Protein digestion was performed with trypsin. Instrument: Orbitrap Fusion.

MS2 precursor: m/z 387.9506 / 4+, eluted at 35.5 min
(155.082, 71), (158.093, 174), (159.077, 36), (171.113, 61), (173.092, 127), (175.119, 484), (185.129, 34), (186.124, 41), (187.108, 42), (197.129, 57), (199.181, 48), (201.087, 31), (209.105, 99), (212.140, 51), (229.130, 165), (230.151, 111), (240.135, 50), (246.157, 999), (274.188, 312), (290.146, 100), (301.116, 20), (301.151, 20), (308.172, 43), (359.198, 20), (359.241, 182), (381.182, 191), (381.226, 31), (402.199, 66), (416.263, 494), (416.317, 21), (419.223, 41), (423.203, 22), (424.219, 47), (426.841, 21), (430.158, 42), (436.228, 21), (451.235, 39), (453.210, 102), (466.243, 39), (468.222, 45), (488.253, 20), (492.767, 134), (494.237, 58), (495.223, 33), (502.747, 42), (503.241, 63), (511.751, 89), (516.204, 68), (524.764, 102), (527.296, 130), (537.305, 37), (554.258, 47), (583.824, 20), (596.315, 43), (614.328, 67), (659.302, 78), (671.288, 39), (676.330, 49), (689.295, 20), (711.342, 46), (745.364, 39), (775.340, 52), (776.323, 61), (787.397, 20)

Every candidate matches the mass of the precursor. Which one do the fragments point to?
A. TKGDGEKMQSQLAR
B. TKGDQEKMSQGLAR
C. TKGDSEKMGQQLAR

B; TKGDQEKMSQGLAR.

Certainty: near certain, 99%
Marked peaks: 158.09: y1-NH3, 171.11: GL internal, 175.12: y1, 185.13: LA internal, 186.12: KG internal, 212.14: b2-H2O, 229.13: y2-NH3, 230.15: b2, 246.16: y2, 301.12: GDQ internal, 301.15: KGD internal, 359.24: y3, 402.20: b4, 416.26: y4, 430.16: GDQE internal, 494.24: b9-H2O^2+, 503.24: b9^2+, 527.30: y5-NH3, 614.33: y6-NH3, 659.30: b6, 745.36: y7-NH3, 787.40: b7